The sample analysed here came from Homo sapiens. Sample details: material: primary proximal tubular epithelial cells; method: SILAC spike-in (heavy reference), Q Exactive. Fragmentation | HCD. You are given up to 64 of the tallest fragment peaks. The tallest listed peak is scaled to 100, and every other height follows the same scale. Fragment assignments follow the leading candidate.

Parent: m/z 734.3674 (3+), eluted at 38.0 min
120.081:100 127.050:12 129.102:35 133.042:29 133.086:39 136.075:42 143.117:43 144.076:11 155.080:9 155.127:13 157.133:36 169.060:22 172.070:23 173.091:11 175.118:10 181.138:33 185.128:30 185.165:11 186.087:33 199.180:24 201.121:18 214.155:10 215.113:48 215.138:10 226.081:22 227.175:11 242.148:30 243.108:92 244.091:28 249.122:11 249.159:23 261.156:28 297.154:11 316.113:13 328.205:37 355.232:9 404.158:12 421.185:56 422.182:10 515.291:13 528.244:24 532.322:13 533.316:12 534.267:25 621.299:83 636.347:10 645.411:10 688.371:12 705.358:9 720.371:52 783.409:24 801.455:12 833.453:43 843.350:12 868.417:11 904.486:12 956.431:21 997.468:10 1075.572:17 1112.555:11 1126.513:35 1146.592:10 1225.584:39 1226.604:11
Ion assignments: 261.16 (y2 +NK); 421.19 (y3 +C(cam)); 534.27 (y4 +I); 621.30 (y5 +S); 720.37 (y6 +V); 833.45 (y7 +L); 904.49 (y8 +A); 1075.57 (y10 +NG); 1146.59 (y11 +A); 186.09 (b2 +GQ); 528.24 (b5 +DQV); 843.35 (b8 +AED); 956.43 (b9 +L); 129.10 (y1-H2O); 404.16 (y3-NH3); 169.06 (b2-NH3); 242.15 (GAL internal); 243.11 (ANG internal); 316.11 (AED internal); 133.04 (imm. C(cam))
Putative peptide: GQDQVAEDLVANGALVSIC(cam)NK
Est. probability: 99%
Modifications: carbamidomethylation on C19
Precursor mass error: +0.4 ppm
Matched intensity: 41%
Bonds covered: 13 of 20
From protein: Scaffold protein ILK (ILK, Q13418)
Location: 111-131
Order not fixed by the main ion series: G1-Q2, D3-V5, A6-D8, N12-G13, N20-K21